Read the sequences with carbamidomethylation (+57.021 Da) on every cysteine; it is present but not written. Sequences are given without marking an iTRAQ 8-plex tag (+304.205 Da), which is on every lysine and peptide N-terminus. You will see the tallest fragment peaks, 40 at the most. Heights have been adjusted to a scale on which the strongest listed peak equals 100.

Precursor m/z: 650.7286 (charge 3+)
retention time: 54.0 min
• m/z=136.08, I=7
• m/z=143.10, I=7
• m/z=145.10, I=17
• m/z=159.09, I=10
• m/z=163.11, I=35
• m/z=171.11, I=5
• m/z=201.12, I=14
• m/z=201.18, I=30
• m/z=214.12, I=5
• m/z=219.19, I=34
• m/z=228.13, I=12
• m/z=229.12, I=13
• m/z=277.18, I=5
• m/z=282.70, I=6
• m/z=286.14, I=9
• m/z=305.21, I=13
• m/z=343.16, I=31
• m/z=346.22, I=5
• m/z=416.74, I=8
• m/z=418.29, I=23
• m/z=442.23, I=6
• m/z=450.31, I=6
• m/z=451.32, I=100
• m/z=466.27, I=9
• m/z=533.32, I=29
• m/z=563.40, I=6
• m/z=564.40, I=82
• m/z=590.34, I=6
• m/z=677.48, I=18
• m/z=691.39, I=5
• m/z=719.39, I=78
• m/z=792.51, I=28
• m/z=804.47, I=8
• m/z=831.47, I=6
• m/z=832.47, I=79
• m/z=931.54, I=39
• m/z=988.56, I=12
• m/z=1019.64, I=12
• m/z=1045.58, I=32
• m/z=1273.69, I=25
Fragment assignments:
171.11  int GL
201.12  int LD-CO
214.12  int VGG
228.13  int GGL
229.12  int LD
282.70  y_2++
286.14  int GLD
343.16  int GGLD
418.29  b_1+
451.32  y_1+
533.32  b_2+
564.40  y_2+
590.34  b_3+
677.48  y_3+
691.39  a_4+
719.39  b_4+
792.51  y_4+
804.47  a_5+
832.47  b_5+
931.54  b_6+
988.56  b_7+
1019.64  y_7+
1045.58  b_8+
1273.69  b_10+
Top candidate: IDGELVGGLDILK - almost certain, 99%
Mods: only the fixed ones
Elemental formula: C74[13C]14H152N20[15N]2O26
Theoretical neutral mass: 1949.1659 Da
Mass error: -1.0 ppm
Matched intensity: 77%
Cleavages seen: 12 of 12
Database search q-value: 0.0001
Observed mass: 1949.164 Da

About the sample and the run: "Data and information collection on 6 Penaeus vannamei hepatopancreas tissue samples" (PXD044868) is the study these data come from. Organism of origin: Penaeus vannamei. The sample: material: hepatopancreas; treatment: white spot syndrome virus infection; time: 12 h post infection. Proteins were proteolysed with trypsin. Data were collected on Q Exactive HF.